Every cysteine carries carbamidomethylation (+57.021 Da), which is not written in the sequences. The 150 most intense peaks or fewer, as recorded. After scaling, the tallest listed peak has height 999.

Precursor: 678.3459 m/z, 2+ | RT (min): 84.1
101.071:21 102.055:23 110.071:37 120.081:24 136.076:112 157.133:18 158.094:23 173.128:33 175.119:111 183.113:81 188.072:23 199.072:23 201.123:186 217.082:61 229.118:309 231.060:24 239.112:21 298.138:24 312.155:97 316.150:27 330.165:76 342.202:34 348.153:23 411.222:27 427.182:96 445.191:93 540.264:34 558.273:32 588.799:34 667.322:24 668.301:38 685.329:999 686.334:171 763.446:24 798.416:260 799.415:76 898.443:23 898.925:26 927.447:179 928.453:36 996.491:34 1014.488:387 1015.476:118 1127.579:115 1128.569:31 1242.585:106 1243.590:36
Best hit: IDLSEIPSYYR - secure
Calculated monoisotopic mass: 1354.6769 Da
Error: +0.3 ppm
Intensity explained: 86%
Cleavages seen: 7 of 10
Neutral mass: 1354.677 Da
Order not fixed by the main ion series: P7-Y10
Explained peaks:
685.329 → y5
1014.488 → y8
229.118 → b2
798.416 → y6
201.123 → a2
927.447 → y7
686.334 → y5 isotope
1127.579 → y9
136.076 → Y immonium
175.119 → y1
1242.585 → y10
312.155 → int. LSE-H2O
445.191 → int. DLSE
330.165 → int. LSE
799.415 → y6 isotope
217.082 → int. SE
668.301 → y5-NH3
928.453 → y7 isotope
1243.590 → y10 isotope
996.491 → y8-H2O
342.202 → b3
540.264 → b5-H2O
558.273 → b5
316.150 → int. DLS
411.222 → b4-H2O
298.138 → int. DLS-H2O
667.322 → y5-H2O
102.055 → E immonium
158.094 → y1-NH3
199.072 → int. SE-H2O
348.153 → int. PSY

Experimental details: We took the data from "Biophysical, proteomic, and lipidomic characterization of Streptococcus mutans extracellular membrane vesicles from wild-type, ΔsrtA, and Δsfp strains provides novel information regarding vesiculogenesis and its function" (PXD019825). The sample derives from Streptococcus mutans serotype C. The sample: material: cytoplasmic membrane; medium: Terleckyj defined medium; genotype: sfp deletion. Digested with trypsin. Source instrument: Q Exactive HF.